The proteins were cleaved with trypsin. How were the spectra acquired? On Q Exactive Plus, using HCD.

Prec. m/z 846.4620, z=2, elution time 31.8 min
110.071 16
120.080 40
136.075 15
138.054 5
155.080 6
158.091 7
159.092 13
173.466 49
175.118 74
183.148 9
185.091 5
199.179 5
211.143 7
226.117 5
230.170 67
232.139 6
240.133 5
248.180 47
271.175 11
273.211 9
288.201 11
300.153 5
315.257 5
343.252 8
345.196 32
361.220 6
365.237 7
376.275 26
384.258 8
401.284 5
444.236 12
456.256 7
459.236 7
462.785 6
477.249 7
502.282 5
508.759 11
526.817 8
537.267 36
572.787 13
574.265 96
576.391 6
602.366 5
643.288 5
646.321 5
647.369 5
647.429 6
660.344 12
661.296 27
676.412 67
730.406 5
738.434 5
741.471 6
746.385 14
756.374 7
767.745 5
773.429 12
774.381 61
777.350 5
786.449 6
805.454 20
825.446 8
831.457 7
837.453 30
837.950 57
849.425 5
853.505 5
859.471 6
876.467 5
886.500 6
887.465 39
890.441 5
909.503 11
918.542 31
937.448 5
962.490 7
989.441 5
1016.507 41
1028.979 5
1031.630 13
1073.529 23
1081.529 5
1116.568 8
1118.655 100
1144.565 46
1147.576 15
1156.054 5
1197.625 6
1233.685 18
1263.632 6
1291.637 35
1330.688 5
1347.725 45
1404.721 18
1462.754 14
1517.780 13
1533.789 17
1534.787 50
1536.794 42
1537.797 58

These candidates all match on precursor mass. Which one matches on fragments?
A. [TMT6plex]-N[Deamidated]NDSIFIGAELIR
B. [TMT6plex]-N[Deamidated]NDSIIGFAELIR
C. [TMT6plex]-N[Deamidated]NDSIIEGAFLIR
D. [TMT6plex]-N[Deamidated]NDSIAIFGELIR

Option C. In terms of matched b and y ions, the counts are 16 for A, 18 for B, 21 for C and 16 for D.

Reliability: almost certain, 99%
Fragment annotation: y10 = 1118.655 | b3 = 574.265 | y1 = 175.118 | intact tag = 230.170 | y6 = 676.412 | b5 = 774.381 | precursor-NH3++ = 837.950 | b9 = 1144.565 | y12 = 1347.725 | b7 = 1016.507 | F immonium = 120.080 | b6 = 887.465 | b10 = 1291.637 | b1 = 345.196 | y8 = 918.542 | precursor-H2O++ = 837.453 | b4 = 661.296 | b8 = 1073.529 | y7 = 805.454 | b11 = 1404.721 | y11 = 1233.685 | a5 = 746.385 | y9 = 1031.630 | y2 = 288.201 | y2-NH3 = 271.175 | y3-NH3 = 384.258 | a9 = 1116.568 | y1-NH3 = 158.091 | b2 = 459.236 | b5-H2O = 756.374 | a6 = 859.471 | a10 = 1263.632 | internal-IEG = 300.153 | y5-NH3 = 602.366 | b4-H2O = 643.288 | y12-NH3 = 1330.688 | y3 = 401.284